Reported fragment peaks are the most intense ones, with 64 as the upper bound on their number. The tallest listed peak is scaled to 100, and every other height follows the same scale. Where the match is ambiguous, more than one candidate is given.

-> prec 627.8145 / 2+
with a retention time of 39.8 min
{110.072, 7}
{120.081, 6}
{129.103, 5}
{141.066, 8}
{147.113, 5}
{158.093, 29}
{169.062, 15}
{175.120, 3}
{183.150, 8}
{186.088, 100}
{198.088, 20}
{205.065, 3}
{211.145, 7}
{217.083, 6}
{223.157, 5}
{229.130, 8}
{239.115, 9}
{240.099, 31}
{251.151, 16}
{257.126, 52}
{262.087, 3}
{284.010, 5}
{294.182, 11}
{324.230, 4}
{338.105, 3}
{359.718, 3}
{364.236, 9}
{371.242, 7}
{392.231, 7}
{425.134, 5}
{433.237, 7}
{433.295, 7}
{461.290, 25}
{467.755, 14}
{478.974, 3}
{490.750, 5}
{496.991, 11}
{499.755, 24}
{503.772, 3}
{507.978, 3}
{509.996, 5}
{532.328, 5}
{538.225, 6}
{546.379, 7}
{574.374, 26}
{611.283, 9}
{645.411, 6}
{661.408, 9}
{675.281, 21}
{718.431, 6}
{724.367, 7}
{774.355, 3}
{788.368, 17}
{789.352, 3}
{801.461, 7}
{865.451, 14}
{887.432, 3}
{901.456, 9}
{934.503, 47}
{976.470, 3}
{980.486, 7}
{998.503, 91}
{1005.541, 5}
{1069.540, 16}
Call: NAAPILHLSGM[Oxidation]D (firm)
Molecular formula: C53H87N15O18S | Error: +5.6 ppm | Bond coverage: 8 of 11 | Taxon: Homo sapiens | Neutral mass: 1253.614 Da | Residues whose order the peaks leave open: N1-A2, G10-D12
Peaks accounted for:
- y3, 338.105
- y4, 425.134
- y5, 538.225
- y6, 675.281
- y7, 788.368
- y8, 901.456
- y9, 998.503
- y9++, 499.755
- y10, 1069.540
- b2, 186.088
- b3, 257.126
- y2-CH4SO, 217.083
- y6-CH4SO, 611.283
- y7-CH4SO, 724.367
- y9-CH4SO, 934.503
- y9-H2O, 980.486
- y9-CH4SO++, 467.755
- y9-H2O++, 490.750
- y10-CH4SO, 1005.541
- b2-NH3, 169.062
- b3-H2O, 239.115
- b3-NH3, 240.099
- a2, 158.093
- a3, 229.130
- int. PI-CO, 183.150
- int. GM[Oxidation], 205.065
- int. PI, 211.145
- int. LH-CO, 223.157
- int. LH, 251.151
- int. PIL, 324.230
- int. ILH, 364.236
- int. PILH, 461.290
- int. PILHL, 574.374
- int. PILHLS, 661.408
- immonium H, 110.072

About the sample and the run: The sample was taken from Homo sapiens. How were the ions fragmented? By HCD.